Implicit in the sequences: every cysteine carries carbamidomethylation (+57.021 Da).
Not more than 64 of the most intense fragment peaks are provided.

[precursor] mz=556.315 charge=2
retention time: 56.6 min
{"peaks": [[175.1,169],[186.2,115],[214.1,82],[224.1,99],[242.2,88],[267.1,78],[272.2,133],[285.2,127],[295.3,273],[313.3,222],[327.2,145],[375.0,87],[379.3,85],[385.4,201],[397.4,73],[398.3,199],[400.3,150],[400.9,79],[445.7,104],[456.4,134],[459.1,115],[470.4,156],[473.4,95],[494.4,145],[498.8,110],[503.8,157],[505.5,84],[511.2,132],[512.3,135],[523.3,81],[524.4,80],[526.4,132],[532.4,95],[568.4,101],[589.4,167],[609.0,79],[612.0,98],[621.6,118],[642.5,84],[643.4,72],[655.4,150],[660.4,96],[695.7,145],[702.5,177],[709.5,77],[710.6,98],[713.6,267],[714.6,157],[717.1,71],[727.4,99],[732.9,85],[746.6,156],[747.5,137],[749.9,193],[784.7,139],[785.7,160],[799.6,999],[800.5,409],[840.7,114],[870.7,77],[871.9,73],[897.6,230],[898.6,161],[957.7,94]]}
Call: GPSAPLGFIPR
Est. probability: 0.99
Share of listed intensity explained: 41%
Bond coverage: 9 of 10
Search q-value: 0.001
Order taken from the database: G1-P2
Peaks accounted for: 175.1 [y1+], 214.1 [a3+], 224.1 [b3-H2O+], 242.2 [b3+], 272.2 [y2+], 285.2 [a4+], 295.3 [b4-H2O+ or y5++], 313.3 [b4+], 385.4 [y3+], 523.3 [b6+], 532.4 [y4+], 589.4 [y5+], 702.5 [y6+], 709.5 [b8-H2O+], 727.4 [b8+], 799.6 [y7+], 800.5 [y7+ isotope], 840.7 [b9+], 870.7 [y8+], 957.7 [y9+]

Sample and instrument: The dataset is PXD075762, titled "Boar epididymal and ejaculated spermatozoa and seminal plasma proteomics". The sample comes from Sus scrofa domesticus. Enzyme used for proteolysis: trypsin. Instrument: LTQ Orbitrap Velos; fragmentation: CID. MS2 resolution: low (0.5 m/z tolerance).